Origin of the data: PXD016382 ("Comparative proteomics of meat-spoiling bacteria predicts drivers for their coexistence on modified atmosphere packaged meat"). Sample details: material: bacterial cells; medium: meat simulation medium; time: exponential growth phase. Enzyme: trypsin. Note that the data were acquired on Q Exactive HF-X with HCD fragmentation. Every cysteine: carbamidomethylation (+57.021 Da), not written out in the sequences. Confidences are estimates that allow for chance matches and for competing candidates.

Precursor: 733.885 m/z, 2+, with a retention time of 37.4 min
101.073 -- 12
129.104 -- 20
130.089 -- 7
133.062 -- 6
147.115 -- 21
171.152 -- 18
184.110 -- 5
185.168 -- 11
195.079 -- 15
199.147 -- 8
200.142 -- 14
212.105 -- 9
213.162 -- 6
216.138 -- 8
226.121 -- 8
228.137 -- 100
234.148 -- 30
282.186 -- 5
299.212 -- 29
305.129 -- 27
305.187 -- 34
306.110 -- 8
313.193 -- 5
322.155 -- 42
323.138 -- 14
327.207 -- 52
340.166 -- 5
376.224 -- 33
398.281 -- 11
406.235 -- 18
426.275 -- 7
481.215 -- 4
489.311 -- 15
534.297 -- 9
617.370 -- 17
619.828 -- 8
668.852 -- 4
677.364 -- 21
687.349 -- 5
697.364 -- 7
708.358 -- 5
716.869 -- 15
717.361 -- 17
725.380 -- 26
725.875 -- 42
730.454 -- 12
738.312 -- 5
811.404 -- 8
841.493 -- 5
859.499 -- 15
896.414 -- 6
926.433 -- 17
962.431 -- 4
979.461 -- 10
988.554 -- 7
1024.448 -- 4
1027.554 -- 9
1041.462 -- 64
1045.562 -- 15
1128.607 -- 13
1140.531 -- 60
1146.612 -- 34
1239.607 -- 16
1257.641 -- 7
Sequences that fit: {"QVAAFTSAKEESAK": "weak"}
Fragment ions:
- 147.115: y(1)
- 305.187: y(3)
- 1239.607: y(12)
- 228.137: b(2)
- 130.089: y(1)-NH3
- 687.349: b(7)-H2O
- 101.073: a(1)
- 200.142: a(2)